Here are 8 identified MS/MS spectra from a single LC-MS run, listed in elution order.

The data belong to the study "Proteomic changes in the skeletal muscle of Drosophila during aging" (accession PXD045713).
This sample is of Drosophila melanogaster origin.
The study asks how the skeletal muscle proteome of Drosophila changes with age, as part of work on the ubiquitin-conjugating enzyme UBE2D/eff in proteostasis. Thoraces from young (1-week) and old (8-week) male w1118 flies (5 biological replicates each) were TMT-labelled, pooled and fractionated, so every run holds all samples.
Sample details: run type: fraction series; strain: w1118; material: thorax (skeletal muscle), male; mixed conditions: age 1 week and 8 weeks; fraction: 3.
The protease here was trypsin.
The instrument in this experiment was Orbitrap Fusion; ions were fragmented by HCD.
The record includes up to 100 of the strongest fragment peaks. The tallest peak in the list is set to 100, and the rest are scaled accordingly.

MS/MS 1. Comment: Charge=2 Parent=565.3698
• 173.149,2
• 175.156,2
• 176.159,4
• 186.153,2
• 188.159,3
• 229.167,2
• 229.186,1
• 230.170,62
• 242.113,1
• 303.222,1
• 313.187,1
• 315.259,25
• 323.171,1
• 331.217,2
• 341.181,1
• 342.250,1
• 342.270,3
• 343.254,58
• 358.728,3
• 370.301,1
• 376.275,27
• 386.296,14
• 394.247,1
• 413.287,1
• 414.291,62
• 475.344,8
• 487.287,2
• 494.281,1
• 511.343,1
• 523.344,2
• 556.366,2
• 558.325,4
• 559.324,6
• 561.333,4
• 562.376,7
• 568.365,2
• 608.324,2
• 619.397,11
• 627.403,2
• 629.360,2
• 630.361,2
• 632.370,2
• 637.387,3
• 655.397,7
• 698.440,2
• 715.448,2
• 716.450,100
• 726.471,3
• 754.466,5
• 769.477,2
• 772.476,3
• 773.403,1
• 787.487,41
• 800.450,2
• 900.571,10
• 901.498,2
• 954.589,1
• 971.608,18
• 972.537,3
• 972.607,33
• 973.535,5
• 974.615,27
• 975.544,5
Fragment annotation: {"y(5)": 716.450, "intact tag": 230.170, "b(2)": 414.291, "b(1)": 343.254, "y(6)": 787.487, "y(1)": 376.275, "a(1)": 315.259, "a(2)": 386.296, "y(4)": 619.397, "y(2)": 475.344, "b(5)": 655.397, "y(3)": 562.376, "b(6)": 754.466, "y(5)^2": 358.728, "a(6)": 726.471, "b(5)-H2O": 637.387, "y(5)-H2O": 698.440, "prec-H2O^2": 556.366, "b(4)": 568.365, "y(6)-H2O": 769.477, "a(5)": 627.403, "internal PGSV": 341.181, "internal PGS": 242.113, "y(6)^2": 394.247, "b(3)": 511.343}
ID: (tmt)-LAPGSVK(tmt)
Match confidence: confident, 99%
Also possible: nothing close
PTMs: a TMT 6/10/11-plex tag on the N-terminus and a TMT 6/10/11-plex tag on K7
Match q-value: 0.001
Protein's organism: Drosophila melanogaster
Precursor neutral mass: 1128.725 Da

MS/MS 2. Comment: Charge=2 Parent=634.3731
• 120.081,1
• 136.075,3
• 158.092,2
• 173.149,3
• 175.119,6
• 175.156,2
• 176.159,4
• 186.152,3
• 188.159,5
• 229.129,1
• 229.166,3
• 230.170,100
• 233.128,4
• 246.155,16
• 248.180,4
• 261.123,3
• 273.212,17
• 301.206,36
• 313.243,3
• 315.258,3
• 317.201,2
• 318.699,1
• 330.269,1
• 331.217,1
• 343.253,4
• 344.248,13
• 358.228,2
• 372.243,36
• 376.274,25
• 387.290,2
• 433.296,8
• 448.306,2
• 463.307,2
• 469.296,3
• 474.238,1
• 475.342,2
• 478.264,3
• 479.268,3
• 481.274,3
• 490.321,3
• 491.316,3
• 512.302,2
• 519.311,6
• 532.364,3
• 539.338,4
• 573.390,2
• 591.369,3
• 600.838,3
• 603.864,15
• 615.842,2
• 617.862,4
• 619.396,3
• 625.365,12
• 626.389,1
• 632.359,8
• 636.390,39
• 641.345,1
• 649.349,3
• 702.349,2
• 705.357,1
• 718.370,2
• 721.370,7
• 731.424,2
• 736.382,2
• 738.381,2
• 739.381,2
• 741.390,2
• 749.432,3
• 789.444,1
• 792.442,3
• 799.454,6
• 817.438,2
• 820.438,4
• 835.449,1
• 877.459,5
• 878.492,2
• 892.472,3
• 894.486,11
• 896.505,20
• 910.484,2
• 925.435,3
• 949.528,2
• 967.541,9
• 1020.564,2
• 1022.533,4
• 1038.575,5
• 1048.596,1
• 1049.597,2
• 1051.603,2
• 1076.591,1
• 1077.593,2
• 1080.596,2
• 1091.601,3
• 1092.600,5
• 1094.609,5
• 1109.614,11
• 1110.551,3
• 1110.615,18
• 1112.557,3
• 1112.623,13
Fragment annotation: {"intact tag": 230.170, "y(3)": 636.390, "b(1)": 301.206, "b(2)": 372.243, "y(1)": 376.274, "y(5)": 896.505, "a(1)": 273.212, "a(2)": 344.248, "prec-H2O^2": 625.365, "y(6)": 967.541, "b(4)": 632.359, "y(4)": 799.454, "y(2)": 539.338, "b(3)": 469.296, "imm(Y)": 136.075, "b(6)": 892.472}
ID: (tmt)-AAPYPYK(tmt)
Match confidence: confident, 99%
Also possible: nothing close
PTMs: a TMT 6/10/11-plex tag on the N-terminus and a TMT 6/10/11-plex tag on K7
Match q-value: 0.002
Protein's organism: Drosophila melanogaster
Precursor neutral mass: 1266.732 Da

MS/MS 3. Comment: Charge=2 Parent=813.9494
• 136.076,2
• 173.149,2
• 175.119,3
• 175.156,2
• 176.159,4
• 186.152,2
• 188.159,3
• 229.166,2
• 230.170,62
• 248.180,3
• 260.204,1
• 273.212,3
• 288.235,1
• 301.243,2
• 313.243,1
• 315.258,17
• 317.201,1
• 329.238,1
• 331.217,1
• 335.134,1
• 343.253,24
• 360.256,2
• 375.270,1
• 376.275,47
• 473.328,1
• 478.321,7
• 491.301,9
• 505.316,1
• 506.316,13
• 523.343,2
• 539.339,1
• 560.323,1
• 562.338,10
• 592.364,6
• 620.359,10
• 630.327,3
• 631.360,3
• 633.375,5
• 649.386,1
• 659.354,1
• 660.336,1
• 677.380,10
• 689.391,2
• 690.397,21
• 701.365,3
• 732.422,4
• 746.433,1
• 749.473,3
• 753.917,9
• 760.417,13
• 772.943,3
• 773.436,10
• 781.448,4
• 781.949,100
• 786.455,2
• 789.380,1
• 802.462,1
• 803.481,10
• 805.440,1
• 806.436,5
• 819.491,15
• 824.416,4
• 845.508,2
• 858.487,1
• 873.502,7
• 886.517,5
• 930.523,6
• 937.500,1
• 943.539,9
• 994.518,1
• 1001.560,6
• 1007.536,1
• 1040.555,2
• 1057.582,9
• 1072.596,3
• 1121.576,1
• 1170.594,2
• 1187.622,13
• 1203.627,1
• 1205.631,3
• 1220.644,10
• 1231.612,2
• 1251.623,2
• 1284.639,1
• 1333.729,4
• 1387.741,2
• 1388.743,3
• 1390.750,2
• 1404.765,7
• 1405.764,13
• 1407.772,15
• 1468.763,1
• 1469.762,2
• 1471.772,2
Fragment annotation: {"prec-CH4SO^2": 781.949, "intact tag": 230.170, "y(1)": 376.275, "b(1)": 343.253, "y(5)": 690.397, "a(1)": 315.258, "b(2)": 506.316, "b(5)-CH4SO": 760.417, "b(10)-CH4SO": 1187.622, "b(3)": 620.359, "y(10)-CH4SO": 1220.644, "y(6)": 803.481, "b(4)": 677.380, "y(3)": 562.338, "y(9)-CH4SO": 1057.582, "y(8)-CH4SO": 943.539, "y(2)": 491.301, "b(6)-CH4SO": 873.502, "a(2)": 478.321, "b(8)-CH4SO": 1001.560, "a(3)": 592.364, "b(7)-CH4SO": 930.523, "y(4)": 633.375, "y(7)-CH4SO": 886.517, "b(5)": 824.416, "b(9)-CH4SO": 1072.596, "imm(Y)": 136.076, "y(6)-NH3": 786.455, "b(10)": 1251.623, "b(6)": 937.500, "y(9)": 1121.576, "y(10)": 1284.639, "y(8)": 1007.536, "internal YNG": 335.134, "prec-NH3^2": 805.440, "a(4)": 649.386, "b(7)": 994.518}
ID: (tmt)-LYNGM(ox)IGAADK(tmt)
Match confidence: confident, 99%
Also possible: nothing close
PTMs: a TMT 6/10/11-plex tag on the N-terminus, oxidation on M5 and a TMT 6/10/11-plex tag on K11
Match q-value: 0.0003
Protein's organism: Drosophila melanogaster
Precursor neutral mass: 1625.884 Da

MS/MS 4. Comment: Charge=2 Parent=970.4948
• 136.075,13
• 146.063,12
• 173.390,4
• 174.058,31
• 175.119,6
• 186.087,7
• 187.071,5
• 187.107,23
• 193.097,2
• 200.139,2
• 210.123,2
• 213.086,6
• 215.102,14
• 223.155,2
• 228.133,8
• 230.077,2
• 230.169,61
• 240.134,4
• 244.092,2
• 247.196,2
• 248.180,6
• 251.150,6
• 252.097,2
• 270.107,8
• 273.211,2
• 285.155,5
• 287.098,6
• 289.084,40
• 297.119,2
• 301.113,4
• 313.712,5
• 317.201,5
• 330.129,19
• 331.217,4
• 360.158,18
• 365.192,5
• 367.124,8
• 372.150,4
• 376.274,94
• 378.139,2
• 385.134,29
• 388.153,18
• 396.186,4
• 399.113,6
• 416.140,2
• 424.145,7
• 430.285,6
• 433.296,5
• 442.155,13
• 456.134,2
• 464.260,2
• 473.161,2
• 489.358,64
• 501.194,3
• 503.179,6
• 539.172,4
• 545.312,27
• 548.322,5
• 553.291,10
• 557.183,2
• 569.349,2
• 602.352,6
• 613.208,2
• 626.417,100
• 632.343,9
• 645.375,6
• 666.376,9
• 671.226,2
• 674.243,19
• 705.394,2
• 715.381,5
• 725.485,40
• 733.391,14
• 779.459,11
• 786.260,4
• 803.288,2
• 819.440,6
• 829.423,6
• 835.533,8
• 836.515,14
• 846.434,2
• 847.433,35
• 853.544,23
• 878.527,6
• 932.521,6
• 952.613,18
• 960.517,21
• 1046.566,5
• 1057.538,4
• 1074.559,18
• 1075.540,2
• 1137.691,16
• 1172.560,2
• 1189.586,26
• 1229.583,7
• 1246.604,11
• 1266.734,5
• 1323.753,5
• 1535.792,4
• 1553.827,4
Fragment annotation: {"y(3)": 626.417, "y(1)": 376.274, "y(2)": 489.358, "intact tag": 230.169, "b(2)": 289.084, "y(4)": 725.485, "b(1)": 174.058, "y(5)": 853.544, "internal DV-CO": 187.107, "internal DVD": 330.129, "b(6)": 674.243, "y(6)": 952.613, "a(3)": 360.158, "b(3)": 388.153, "y(8)": 1137.691, "internal DV": 215.102, "y(5)-NH3": 836.515, "a(1)": 146.063, "internal QV": 228.133, "internal GQ": 186.087, "internal DNG": 287.098, "b(4)": 503.179, "internal HL": 251.150, "internal QVH": 365.192, "internal GQV": 285.155, "internal GE": 187.071, "y(10)": 1323.753, "y(9)": 1266.734, "internal GEGQ": 372.150, "internal NGE": 301.113, "b(7)-NH3": 786.260, "y(12)-NH3": 1535.792, "internal HL-CO": 223.155, "internal DNGE": 416.140, "y(8)^2": 569.349, "internal GEG": 244.092, "internal DN": 230.077, "internal VQVH": 464.260, "b(7)": 803.288, "internal QV-CO": 200.139}
ID: (ac)-MDVDNGEGQVQVHLK(tmt)
Match confidence: probable, 90%
Also possible: nothing close
PTMs: acetylation on the N-terminus and a TMT 6/10/11-plex tag on K15
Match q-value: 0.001
Precursor neutral mass: 1938.975 Da

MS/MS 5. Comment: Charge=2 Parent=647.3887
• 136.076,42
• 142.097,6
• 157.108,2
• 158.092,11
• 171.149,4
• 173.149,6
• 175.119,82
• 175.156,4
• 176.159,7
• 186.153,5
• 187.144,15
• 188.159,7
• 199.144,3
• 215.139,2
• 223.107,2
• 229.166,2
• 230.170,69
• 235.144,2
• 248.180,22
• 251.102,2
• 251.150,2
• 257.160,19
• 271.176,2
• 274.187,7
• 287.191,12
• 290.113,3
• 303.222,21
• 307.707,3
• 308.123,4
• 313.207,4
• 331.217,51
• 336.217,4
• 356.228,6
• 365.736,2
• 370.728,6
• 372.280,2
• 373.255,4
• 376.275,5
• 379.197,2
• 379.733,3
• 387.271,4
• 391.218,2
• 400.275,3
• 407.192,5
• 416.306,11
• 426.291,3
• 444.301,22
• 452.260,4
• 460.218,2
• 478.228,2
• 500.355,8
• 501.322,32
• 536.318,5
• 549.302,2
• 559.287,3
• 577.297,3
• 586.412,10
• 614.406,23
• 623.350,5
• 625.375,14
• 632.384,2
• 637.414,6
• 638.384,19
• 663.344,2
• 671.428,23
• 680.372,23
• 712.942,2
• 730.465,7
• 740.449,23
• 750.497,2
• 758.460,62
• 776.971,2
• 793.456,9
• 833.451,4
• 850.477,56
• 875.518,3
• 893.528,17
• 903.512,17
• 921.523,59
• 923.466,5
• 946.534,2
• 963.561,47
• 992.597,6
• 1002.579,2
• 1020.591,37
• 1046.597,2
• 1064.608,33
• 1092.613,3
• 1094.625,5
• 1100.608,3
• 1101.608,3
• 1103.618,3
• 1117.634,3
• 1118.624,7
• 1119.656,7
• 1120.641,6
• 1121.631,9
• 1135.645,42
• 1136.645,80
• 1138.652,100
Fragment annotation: {"y(1)": 175.119, "intact tag": 230.170, "b(6)": 758.460, "b(7)": 921.523, "y(8)": 850.477, "b(1)": 331.217, "y(9)": 963.561, "imm(Y)": 136.076, "b(8)": 1020.591, "b(3)": 501.322, "b(6)-H2O": 740.449, "b(5)": 671.428, "b(4)": 614.406, "y(6)": 680.372, "b(2)": 444.301, "a(1)": 303.222, "y(2)-NH3": 257.160, "prec-H2O^2": 638.384, "b(7)-H2O": 903.512, "a(7)": 893.528, "a(2)": 416.306, "y(1)-NH3": 158.092, "a(4)": 586.412, "y(7)": 793.456, "y(2)": 274.187, "a(6)": 730.465, "b(9)": 1119.656, "y(3)-NH3": 356.228, "a(8)": 992.597, "internal GSYV": 407.192, "y(4)": 536.318, "y(5)": 623.350, "y(8)-NH3": 833.451, "y(3)": 373.255, "internal VV-CO": 171.149, "internal GSY": 308.123, "internal GSY-H2O": 290.113, "internal VV": 199.144, "b(2)-H2O": 426.291, "y(1)-H2O": 157.108, "internal SY": 251.102, "y(9)-NH3": 946.534, "internal SY-CO": 223.107, "y(6)-NH3": 663.344, "b(8)-H2O": 1002.579}
ID: (tmt)-TIGIGSYVVR
Match confidence: confident, 99%
Also possible: nothing close
PTMs: a TMT 6/10/11-plex tag on the N-terminus
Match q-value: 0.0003
Protein's organism: Drosophila melanogaster
Precursor neutral mass: 1292.763 Da

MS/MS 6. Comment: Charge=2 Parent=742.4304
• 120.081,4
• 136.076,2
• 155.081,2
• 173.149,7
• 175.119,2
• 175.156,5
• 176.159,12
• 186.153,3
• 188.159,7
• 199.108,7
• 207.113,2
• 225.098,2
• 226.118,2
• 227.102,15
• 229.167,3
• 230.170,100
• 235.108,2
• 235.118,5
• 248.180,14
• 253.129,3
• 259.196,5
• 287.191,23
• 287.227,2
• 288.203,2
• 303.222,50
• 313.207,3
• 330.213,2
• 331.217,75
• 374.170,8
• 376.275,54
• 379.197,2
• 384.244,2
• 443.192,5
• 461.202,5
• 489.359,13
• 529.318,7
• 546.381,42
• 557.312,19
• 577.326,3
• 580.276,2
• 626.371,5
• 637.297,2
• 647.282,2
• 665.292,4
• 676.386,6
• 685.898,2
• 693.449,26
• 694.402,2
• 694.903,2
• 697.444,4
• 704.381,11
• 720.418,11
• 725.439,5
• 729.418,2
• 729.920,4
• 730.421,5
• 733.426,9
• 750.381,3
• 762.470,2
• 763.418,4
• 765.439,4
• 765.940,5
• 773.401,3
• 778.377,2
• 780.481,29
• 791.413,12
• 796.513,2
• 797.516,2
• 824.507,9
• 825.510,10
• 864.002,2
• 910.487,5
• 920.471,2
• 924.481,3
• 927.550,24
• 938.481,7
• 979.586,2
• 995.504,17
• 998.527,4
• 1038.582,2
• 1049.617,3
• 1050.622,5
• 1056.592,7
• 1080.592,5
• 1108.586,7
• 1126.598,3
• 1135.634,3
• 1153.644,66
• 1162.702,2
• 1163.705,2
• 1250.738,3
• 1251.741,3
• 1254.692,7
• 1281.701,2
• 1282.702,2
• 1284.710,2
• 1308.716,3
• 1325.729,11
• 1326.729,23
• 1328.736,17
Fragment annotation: {"intact tag": 230.170, "b(1)": 331.217, "y(8)": 1153.644, "y(1)": 376.275, "a(1)": 303.222, "y(3)": 546.381, "y(5)": 780.481, "y(4)": 693.449, "y(6)": 927.550, "b(3)": 557.312, "b(7)": 995.504, "internal PE": 227.102, "y(2)": 489.359, "b(5)": 791.413, "b(4)": 704.381, "prec-H2O^2": 733.426, "internal PEF": 374.170, "b(8)": 1108.586, "internal PE-CO": 199.108, "b(6)": 938.481, "y(7)": 1056.592, "a(3)": 529.318, "a(4)": 676.386, "a(6)": 910.487, "a(8)": 1080.592, "internal PEFS": 461.202, "internal PEFSFG": 665.292, "imm(F)": 120.081, "a(5)": 763.418, "y(8)-H2O": 1135.634, "b(5)-H2O": 773.401, "y(8)^2": 577.326, "internal FS": 235.108, "y(5)-H2O": 762.470, "internal FS-CO": 207.113, "b(6)-H2O": 920.471, "y(7)-H2O": 1038.582}
ID: (tmt)-TPEFSFGIK(tmt)
Match confidence: confident, 99%
Also possible: nothing close
PTMs: a TMT 6/10/11-plex tag on the N-terminus and a TMT 6/10/11-plex tag on K9
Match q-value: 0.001
Precursor neutral mass: 1482.846 Da

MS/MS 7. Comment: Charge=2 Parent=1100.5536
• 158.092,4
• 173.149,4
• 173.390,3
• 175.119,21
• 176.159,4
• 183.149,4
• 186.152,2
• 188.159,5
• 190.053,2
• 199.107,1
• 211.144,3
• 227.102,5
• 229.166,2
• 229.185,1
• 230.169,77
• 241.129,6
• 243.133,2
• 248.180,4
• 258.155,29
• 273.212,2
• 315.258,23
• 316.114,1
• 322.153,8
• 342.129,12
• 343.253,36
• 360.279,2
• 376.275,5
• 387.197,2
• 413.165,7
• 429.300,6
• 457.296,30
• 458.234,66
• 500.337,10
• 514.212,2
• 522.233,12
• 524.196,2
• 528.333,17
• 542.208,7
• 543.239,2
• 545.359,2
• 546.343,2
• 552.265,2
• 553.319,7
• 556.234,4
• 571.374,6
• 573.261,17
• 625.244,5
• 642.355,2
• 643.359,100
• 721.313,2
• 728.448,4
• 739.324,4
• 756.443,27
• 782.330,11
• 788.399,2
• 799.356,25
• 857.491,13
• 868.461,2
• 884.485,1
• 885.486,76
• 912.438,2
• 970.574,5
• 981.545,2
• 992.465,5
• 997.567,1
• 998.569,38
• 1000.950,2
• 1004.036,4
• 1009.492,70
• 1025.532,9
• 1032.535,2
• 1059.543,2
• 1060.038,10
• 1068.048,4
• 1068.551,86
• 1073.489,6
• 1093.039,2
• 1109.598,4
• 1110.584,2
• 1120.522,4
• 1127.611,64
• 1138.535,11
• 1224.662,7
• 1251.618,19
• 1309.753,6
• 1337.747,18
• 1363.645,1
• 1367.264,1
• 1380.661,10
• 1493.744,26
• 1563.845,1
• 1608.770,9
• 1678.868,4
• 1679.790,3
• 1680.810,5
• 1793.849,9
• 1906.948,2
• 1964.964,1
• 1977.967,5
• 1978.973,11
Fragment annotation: {"b(4)": 643.359, "prec-CH4SO^2": 1068.551, "intact tag": 230.169, "b(6)": 885.486, "y(9)-CH4SO": 1009.492, "y(4)-CH4SO": 458.234, "b(8)": 1127.611, "b(7)": 998.569, "b(1)": 343.253, "b(2)": 457.296, "y(2)-CH4SO": 258.155, "b(5)": 756.443, "y(13)-CH4SO": 1493.744, "y(7)-CH4SO": 799.356, "a(1)": 315.258, "y(1)": 175.119, "y(11)-CH4SO": 1251.618, "b(10)": 1337.747, "y(5)-CH4SO": 573.261, "b(3)": 528.333, "a(6)": 857.491, "internal PED": 342.129, "y(4)": 522.233, "y(10)-CH4SO": 1138.535, "a(3)": 500.337, "y(12)-CH4SO": 1380.661, "y(16)-CH4SO": 1793.849, "y(14)-CH4SO": 1608.770, "y(2)": 322.153, "b(9)": 1224.662, "internal PEDAE": 542.208, "internal PEDA": 413.165, "a(10)": 1309.753, "a(2)": 429.300, "y(9)": 1073.489, "a(7)": 970.574, "internal EP": 227.102, "y(1)-NH3": 158.092, "a(5)": 728.448, "internal PL-CO": 183.149, "b(13)": 1678.868, "b(8)-H2O": 1109.598, "internal PL": 211.144, "y(3)-CH4SO": 387.197, "internal PLPED": 552.265, "y(8)-CH4SO": 912.438, "internal LE": 243.133, "b(7)-NH3": 981.545, "b(6)-NH3": 868.461, "b(8)-NH3": 1110.584, "b(12)": 1563.845, "internal EP-CO": 199.107, "internal EDA": 316.114}
ID: (tmt)-LNADLELEPLPEDAEM(ox)R
Match confidence: confident, 99%
Also possible: nothing close
PTMs: a TMT 6/10/11-plex tag on the N-terminus and oxidation on M16
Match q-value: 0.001
Protein's organism: Drosophila melanogaster
Precursor neutral mass: 2199.093 Da

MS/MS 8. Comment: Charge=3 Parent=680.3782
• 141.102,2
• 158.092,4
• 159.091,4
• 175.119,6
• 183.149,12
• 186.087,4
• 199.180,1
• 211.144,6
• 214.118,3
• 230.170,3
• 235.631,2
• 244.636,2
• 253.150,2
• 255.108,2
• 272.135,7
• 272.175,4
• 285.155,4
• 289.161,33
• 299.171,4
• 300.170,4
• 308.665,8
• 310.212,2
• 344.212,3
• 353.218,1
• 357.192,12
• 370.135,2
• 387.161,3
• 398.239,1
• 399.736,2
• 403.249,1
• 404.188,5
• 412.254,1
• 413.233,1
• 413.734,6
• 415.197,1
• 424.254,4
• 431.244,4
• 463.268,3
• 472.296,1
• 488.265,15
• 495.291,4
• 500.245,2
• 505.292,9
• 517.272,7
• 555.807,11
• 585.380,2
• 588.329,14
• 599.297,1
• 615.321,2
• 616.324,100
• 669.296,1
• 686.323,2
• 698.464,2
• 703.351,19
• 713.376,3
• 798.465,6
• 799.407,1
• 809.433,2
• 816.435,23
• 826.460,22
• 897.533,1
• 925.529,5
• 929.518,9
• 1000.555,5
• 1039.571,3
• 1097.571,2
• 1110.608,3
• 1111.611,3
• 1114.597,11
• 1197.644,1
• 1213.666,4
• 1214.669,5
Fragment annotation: {"b(4)": 616.324, "y(2)": 289.161, "y(6)": 816.435, "b(6)": 826.460, "y(5)": 703.351, "b(3)": 488.265, "a(4)": 588.329, "internal PL-CO": 183.149, "y(9)": 1114.597, "y(7)": 929.518, "y(4)": 517.272, "y(2)-NH3": 272.135, "a(6)": 798.465, "internal PL": 211.144, "y(1)": 175.119, "y(10) 13C": 1214.669, "b(7)": 925.529, "y(3)": 404.188, "y(8)": 1000.555, "internal GQ": 186.087, "imm(W)": 159.091, "b(2)": 431.244, "internal PLVN": 424.254, "y(1)-NH3": 158.092, "internal NAI": 299.171, "internal VNA": 285.155, "y(10)": 1213.666, "internal IW-CO": 272.175, "internal IW": 300.170, "internal PLVNA": 495.291, "internal VN": 214.118, "b(9) 13C": 1111.611, "b(9)": 1110.608, "b(1)": 344.212, "b(8)": 1039.571, "b(5)": 713.376, "intact tag": 230.170, "y(3)-NH3": 387.161, "y(5)-NH3": 686.323, "y(4)-NH3": 500.245, "internal PLV": 310.212, "y(9)-NH3": 1097.571, "b(6)-NH3": 809.433, "b(4)-NH3": 599.297, "internal NAII": 412.254, "b(2)-H2O": 413.233, "internal LVNA": 398.239, "y(6)-NH3": 799.407, "a(7)": 897.533, "internal WLD": 415.197, "a(2)": 403.249}
ID: (tmt)-NSGQPLVNAIIWLDNR
Match confidence: confident, 99%
Also possible: nothing close
PTMs: a TMT 6/10/11-plex tag on the N-terminus
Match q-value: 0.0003
Protein's organism: Drosophila melanogaster
Precursor neutral mass: 2038.113 Da